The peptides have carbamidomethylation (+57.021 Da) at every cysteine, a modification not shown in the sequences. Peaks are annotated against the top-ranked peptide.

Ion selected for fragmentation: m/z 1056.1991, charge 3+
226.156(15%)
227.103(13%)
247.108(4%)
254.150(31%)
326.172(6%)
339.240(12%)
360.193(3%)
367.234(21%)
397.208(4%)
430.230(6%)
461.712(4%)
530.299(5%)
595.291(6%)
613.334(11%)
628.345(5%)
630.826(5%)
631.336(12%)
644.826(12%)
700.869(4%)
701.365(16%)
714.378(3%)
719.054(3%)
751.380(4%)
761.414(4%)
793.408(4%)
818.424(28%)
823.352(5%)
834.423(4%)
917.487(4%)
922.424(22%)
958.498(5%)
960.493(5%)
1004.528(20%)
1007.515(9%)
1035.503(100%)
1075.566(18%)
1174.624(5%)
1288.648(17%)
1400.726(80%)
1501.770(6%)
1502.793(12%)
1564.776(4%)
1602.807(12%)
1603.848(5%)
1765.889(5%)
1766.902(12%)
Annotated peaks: 227.103 [int PE], 254.150 [int PGV], 326.172 [int PEV], 367.234 [int VIPG], 397.208 [int PEVA], 461.712 [b8^2+], 530.299 [int PGVIY], 595.291 [b11^2+], 644.826 [b12^2+], 700.869 [y14^2+], 701.365 [b13^2+], 751.380 [y15^2+], 761.414 [y7], 793.408 [y16-NH3^2+], 818.424 [y8], 823.352 [b7], 917.487 [y9], 922.424 [b8], 1004.528 [y10], 1035.503 [b9], 1075.566 [y11], 1174.624 [y12], 1288.648 [b12], 1400.726 [y14], 1501.770 [y15], 1564.776 [b14], 1602.807 [y16], 1765.889 [y17], 1766.902 [b16]
Top hit: HGHVNYDVIPGVIYTTPEVASVGLTEEAAK [high]
Calculated mass: 3165.5982 Da; Matched intensity: 80%; From protein: Dihydrolipoyl dehydrogenase (Pden_0551, A1AZG9); Species: Paracoccus denitrificans; Order taken from the database: H1-D7, P10-G11, P17-E18, L24-K30

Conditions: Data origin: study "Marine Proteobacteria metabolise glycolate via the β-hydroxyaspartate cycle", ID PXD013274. organism=Paracoccus denitrificans PD1222. Protein digestion was performed with trypsin. For these measurements the instrument was Q Exactive.